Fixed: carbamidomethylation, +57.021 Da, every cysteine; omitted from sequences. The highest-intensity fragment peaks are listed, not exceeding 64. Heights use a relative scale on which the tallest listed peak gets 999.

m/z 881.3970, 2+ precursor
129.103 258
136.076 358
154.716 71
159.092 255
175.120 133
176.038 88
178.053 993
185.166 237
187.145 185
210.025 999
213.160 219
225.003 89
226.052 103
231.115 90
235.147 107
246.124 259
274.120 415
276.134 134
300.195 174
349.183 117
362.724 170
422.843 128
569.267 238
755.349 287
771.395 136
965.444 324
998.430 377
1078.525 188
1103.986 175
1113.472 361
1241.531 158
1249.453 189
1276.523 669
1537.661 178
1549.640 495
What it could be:
1. LVSWYDNEWGYSSR (near certain)
Mods: none | Chemical formula: C81H108N20O25 | Monoisotopic mass: 1760.7794 Da | Backbone bonds with an ion: 9 of 13 | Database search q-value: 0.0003 | Residues whose order the peaks leave open: L1-V2, N7-E8, G10-Y11
Identified fragments:
129.103 258 none
136.076 358 immonium Y
154.716 71 none
159.092 255 immonium W
175.120 133 y1
176.038 88 none
178.053 993 none
185.166 237 a2
187.145 185 none
210.025 999 none
213.160 219 b2
225.003 89 none
226.052 103 none
231.115 90 none
235.147 107 none
246.124 259 internal-SW-28
274.120 415 internal-SW
276.134 134 none
300.195 174 b3
349.183 117 y3
362.724 170 none
422.843 128 none
569.267 238 y5
755.349 287 y6
771.395 136 none
965.444 324 none
998.430 377 y8
1078.525 188 none
1103.986 175 none
1113.472 361 y9
1241.531 158 none
1249.453 189 none
1276.523 669 y10
1537.661 178 none
1549.640 495 y12

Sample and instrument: Sample species: Arabidopsis thaliana. Conditions of this sample: strain: Col-0; material: seedlings; time: 2 weeks old. The protease here was trypsin. Instrument and fragmentation method: Q Exactive, HCD.